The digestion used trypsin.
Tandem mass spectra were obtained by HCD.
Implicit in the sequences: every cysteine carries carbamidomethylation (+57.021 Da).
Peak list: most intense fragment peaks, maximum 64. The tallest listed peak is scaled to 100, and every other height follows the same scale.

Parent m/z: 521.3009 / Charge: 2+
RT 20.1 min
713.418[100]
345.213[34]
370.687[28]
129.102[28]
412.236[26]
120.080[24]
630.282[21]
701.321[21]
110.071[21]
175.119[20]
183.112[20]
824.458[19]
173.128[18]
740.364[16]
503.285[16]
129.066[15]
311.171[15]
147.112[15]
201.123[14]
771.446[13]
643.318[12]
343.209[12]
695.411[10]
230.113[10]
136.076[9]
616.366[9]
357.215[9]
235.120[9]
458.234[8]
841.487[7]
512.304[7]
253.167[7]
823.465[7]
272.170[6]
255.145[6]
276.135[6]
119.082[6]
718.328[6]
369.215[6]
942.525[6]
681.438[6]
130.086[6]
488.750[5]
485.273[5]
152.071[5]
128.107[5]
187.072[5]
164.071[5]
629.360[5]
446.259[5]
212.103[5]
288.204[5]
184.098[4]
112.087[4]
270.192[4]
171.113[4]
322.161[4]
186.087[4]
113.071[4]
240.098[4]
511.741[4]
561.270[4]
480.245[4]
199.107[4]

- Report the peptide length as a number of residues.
  It contains 10 residues.

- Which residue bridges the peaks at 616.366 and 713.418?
  Spacing 97.052 -> proline (P), residue mass 97.053.

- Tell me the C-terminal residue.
  Lysine [K].

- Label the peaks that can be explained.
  {"y1-H2O": 129.10, "y1-NH3": 130.09, "y1": 147.11, "int(LG)": 171.11, "a2": 173.13, "b2-H2O": 183.11, "int(TP)": 199.11, "b2": 201.12, "int(TQ-H2O)": 212.10, "int(TQ)": 230.11, "b3-H2O": 311.17, "y3": 345.21, "y7++": 357.22, "int(PLGT)": 369.22, "y8-H2O++": 412.24, "y4": 446.26, "y5-H2O": 485.27, "y5": 503.29, "y6": 616.37, "y7-H2O": 695.41, "y7": 713.42, "y8-H2O": 823.47, "y8-NH3": 824.46, "y9": 942.53}

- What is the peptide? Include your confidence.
  VTQPLGTPTK
Est. probability: 99%
Could also be: none

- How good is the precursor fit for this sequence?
  The calculated m/z comes out at 521.3006, for an error of +0.6 ppm.